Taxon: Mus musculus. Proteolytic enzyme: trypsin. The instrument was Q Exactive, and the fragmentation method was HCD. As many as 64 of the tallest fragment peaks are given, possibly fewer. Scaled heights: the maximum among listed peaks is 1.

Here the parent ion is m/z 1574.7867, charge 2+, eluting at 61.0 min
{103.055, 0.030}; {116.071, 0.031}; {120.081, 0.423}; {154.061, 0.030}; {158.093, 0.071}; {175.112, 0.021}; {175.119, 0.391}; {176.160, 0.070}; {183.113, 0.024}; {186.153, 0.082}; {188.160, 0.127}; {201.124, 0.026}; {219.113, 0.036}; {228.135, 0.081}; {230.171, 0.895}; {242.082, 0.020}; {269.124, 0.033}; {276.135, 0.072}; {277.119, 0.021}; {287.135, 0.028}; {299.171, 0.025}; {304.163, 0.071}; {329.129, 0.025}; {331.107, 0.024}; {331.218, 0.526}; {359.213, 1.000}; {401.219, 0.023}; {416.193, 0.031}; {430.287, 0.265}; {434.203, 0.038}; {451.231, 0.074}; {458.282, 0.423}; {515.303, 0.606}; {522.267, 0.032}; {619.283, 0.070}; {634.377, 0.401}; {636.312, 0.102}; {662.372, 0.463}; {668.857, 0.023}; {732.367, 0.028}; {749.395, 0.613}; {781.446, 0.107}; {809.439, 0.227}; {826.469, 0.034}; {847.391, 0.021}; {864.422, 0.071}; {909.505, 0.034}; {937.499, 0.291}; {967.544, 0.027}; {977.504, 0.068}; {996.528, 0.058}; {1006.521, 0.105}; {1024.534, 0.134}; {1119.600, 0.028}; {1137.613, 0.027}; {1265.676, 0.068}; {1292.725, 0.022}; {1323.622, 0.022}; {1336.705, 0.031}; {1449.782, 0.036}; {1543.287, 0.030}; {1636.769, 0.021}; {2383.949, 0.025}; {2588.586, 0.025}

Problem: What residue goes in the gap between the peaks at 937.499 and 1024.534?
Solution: That is a gap of 87.035, so it matches serine (S) (residue mass 87.032).

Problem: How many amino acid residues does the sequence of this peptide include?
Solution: It contains 25 residues.

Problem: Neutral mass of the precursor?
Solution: With 1.00728 as the proton mass, (m/z − 1.00728) × 2 = 3147.559 Da.

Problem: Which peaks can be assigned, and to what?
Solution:
| m/z | ion |
|---|---|
| 175.119 | y1 +R |
| 304.163 | y2 +E |
| 451.231 | y3 +F |
| 522.267 | y4 +A |
| 636.312 | y5 +N |
| 749.395 | y6 +L |
| 864.422 | y7 +D |
| 977.504 | y8 +L |
| 359.213 | b1 +(+229.16)-E |
| 458.282 | b2 +V |
| 515.303 | b3 +G |
| 662.372 | b4 +F |
| 809.439 | b5 +F |
| 937.499 | b6 +Q |
| 1024.534 | b7 +S |
| 1137.613 | b8 +I |
| 1265.676 | b9 +Q |
| 1336.705 | b10 +A |
| 1449.782 | b11 +L |
| 158.093 | y1-17 |
| 287.135 | y2-17 |
| 434.203 | y3-17 |
| 619.283 | y5-17 |
| 732.367 | y6-17 |
| 847.391 | y7-17 |
| 1006.521 | b7-18 |
| 1119.600 | b8-18 |
| 331.218 | a1 |
| 430.287 | a2 |
| 634.377 | a4 |
| 781.446 | a5 |
| 909.505 | a6 |
| 183.113 | internal SI-18 |
| 201.124 | internal SI |
| 219.113 | internal AF |
| 228.135 | internal LN |
| 276.135 | internal FQ |
| 277.119 | internal FE |
| 299.171 | internal LNA |
| 120.081 | immonium F |
| 230.171 | tag ion |

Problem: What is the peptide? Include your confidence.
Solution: (+229.16)-EVGFFQSIQALM(+15.99)QTC(+57.02)SVLDLNAFER [secure, 99%]

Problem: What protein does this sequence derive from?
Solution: Ryanodine receptor 1 (Ryr1, E9PZQ0), residues 3828 to 3852.

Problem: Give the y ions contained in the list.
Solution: y1, y2, y3, y4, y5, y6, y7 and y8.